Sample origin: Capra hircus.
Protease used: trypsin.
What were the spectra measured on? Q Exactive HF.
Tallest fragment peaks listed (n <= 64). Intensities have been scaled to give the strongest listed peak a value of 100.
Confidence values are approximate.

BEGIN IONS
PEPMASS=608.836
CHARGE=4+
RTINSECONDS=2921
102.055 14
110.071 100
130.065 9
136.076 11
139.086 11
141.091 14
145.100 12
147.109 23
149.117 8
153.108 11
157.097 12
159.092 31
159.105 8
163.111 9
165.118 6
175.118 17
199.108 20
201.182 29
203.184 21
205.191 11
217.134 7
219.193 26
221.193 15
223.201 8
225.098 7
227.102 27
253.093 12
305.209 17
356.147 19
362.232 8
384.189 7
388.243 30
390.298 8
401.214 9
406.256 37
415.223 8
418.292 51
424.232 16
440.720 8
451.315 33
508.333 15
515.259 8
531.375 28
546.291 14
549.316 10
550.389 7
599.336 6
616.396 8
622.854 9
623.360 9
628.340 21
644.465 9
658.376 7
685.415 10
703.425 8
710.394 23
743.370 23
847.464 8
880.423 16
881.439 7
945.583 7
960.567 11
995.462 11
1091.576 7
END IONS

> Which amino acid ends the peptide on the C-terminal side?
Lysine, written K.

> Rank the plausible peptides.
[iTRAQ8plex]-TPLSPEELGLPFHSDGK[iTRAQ8plex]
ID confidence: high, 99%
Alternatives: none in contention

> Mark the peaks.
102.055 immonium E, 110.071 immonium H, 305.209 intact tag, 406.256 b1, 415.223 y5-H2O 2+, 424.232 y5 2+, 451.315 y1, 508.333 y2, 546.291 y7 2+, 616.396 b3, 623.360 y3, 685.415 b4-H2O, 703.425 b4, 710.394 y4, 847.464 y5, 1091.576 y7

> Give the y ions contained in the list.
y1, y2, y3, y4, y5 and y7.

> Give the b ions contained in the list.
b1, b3 and b4.